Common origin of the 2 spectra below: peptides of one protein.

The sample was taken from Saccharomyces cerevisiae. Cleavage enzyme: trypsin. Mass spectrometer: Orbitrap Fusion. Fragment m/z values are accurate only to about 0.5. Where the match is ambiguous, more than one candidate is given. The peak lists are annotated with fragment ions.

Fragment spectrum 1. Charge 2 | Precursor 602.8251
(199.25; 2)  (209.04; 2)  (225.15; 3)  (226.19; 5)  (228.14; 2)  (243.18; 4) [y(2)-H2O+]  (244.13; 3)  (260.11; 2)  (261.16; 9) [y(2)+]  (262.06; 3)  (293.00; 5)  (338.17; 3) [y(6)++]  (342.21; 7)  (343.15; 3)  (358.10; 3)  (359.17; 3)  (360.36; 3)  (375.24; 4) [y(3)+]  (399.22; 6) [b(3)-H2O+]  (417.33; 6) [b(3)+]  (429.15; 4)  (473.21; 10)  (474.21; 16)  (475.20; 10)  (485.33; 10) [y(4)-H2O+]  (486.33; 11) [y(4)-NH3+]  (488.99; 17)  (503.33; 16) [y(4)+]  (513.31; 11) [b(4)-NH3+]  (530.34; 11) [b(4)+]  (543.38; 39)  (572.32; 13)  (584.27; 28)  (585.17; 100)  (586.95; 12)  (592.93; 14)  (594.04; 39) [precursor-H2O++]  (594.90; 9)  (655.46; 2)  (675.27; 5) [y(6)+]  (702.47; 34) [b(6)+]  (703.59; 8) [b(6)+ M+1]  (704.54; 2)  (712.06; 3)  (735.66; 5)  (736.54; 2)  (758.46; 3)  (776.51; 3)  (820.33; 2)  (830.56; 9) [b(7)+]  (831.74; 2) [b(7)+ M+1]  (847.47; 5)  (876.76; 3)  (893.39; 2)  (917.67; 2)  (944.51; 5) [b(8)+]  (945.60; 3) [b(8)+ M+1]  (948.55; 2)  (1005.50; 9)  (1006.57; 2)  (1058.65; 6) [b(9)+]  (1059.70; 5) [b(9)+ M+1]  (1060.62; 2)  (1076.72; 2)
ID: RLFIGDQNNK
Chance of being right: 99%
Other candidates: none close

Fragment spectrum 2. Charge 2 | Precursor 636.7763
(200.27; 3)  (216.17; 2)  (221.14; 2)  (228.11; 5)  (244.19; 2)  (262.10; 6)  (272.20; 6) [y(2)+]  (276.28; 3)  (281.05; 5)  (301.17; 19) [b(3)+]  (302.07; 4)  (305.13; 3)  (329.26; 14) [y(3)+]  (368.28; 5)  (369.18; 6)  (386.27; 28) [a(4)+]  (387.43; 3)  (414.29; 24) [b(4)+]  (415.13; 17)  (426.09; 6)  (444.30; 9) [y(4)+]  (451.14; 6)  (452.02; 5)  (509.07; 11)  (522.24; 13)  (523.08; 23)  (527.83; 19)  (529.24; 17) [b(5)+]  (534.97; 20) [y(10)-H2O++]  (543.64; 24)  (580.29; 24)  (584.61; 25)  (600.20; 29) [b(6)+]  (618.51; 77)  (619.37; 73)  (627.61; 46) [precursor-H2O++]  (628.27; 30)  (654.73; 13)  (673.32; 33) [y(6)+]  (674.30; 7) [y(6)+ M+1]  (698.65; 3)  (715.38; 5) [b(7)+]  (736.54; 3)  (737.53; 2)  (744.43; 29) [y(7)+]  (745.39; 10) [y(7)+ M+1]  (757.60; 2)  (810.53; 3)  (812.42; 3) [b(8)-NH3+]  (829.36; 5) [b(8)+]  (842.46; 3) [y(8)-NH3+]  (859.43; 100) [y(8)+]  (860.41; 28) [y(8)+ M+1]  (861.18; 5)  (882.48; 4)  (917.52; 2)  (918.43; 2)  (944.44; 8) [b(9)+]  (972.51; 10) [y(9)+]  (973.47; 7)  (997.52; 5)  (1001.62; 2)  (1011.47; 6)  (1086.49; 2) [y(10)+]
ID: GENIDADNDGPR
Chance of being right: 99%
Other candidates: none close

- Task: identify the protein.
  Transcription regulatory protein SNF2 (SNF2, P22082).